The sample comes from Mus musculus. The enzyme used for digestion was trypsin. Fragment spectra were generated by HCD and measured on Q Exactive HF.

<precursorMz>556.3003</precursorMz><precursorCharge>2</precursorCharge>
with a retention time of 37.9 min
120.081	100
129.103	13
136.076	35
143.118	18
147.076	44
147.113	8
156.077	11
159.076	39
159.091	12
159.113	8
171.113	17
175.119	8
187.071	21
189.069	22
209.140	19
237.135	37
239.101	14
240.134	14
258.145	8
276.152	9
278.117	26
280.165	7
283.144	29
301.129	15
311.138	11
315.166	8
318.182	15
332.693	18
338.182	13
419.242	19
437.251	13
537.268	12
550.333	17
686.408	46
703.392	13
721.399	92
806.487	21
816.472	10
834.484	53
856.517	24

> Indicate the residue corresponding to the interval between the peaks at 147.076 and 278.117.
The gap comes to 131.041. The residue that fits is methionine (M), residue mass 131.040.

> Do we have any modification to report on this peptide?
Nope.

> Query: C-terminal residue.
Alanine [A].

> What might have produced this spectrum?
HVTVIGGGLMGA (0.99)

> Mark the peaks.
143.118 is int IG-28, 147.076 is y2, 171.113 is int IG, 189.069 is int MG, 209.140 is a2, 237.135 is b2, 278.117 is y3, 332.693 is b7(2+), 338.182 is b3, 419.242 is b4-18, 437.251 is b4, 550.333 is b5, 703.392 is b8-18, 721.399 is b8, 806.487 is a9, 816.472 is b9-18, 834.484 is b9

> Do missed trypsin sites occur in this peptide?
No missed sites.

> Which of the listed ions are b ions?
b2, b3, b4, b5, b7, b8 and b9.

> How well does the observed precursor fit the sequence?
A theoretical m/z of 556.3001 puts the error at +0.4 ppm.

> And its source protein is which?
Hydroxyacyl-coenzyme A dehydrogenase, mitochondrial (Hadh, Q61425), residues 29 to 40.